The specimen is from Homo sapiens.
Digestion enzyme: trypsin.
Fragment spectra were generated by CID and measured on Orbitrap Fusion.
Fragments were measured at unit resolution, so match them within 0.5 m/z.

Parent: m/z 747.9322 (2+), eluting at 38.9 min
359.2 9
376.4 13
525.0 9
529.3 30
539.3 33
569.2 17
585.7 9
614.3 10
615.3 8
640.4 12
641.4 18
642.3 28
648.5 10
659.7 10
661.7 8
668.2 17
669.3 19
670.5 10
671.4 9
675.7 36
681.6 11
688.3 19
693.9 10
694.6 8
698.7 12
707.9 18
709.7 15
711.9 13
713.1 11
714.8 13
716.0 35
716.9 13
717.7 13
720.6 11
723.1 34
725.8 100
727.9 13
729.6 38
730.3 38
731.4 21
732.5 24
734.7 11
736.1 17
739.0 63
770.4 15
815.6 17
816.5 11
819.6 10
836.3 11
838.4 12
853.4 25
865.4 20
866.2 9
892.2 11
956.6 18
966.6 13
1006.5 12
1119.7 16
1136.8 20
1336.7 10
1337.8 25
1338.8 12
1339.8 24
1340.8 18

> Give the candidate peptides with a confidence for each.
1. [TMT6plex]-EK[Acetyl]IQGEYK[TMT6plex] | secure

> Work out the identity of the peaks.
376.4 y1, 539.3 y2, 668.2 y3, 725.8 y4, 853.4 y5, 966.6 y6, 359.2 b1, 529.3 b2, 642.3 b3, 770.4 b4, 956.6 b6, 614.3 a3, 1119.7 b7 or y7-NH3, 739.0 parent-H2O(2+)

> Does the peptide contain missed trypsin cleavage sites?
No, none.

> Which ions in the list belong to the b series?
b1, b2, b3, b4 and b6.

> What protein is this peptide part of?
ATP-dependent RNA helicase A (DHX9, Q08211), residues 192 to 199.

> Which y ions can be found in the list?
y1, y2, y3, y4, y5 and y6.